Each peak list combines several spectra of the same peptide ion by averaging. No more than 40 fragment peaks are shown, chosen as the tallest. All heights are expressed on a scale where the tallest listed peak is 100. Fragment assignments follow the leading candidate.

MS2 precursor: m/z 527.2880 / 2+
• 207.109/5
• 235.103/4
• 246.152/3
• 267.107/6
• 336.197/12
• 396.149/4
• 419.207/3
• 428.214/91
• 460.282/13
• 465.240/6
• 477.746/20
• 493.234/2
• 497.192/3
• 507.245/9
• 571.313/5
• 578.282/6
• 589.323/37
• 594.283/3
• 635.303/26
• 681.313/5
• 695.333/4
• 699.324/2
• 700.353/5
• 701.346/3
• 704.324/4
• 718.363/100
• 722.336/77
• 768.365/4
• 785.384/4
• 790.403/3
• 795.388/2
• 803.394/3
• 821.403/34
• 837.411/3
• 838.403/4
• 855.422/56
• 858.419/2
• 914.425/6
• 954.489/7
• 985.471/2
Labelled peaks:
246.152 y(2)
267.107 int. HE
336.197 b(3)
396.149 int. HEE
419.207 y(7)-18(2+)
428.214 y(7)(2+)
460.282 y(4)
465.240 b(4)
477.746 y(8)(2+)
497.192 int. HEET
571.313 y(5)-18
589.323 y(5)
594.283 b(5)
695.333 b(6)
700.353 y(6)-18
701.346 y(6)-18 M+1
718.363 y(6)
790.403 b(7)-18
837.411 y(7)-18
838.403 y(7)-17
855.422 y(7)
954.489 y(8)
Peptide: VVHEETIAR
Certainty: almost certain
Mods: none
Molecular formula: C45H76N14O15
Intensity explained: 66%
Bonds covered: 7 of 8
Residues whose order the peaks leave open: A8-R9

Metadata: Sample organism: Zea mays. Which fragmentation method? CID.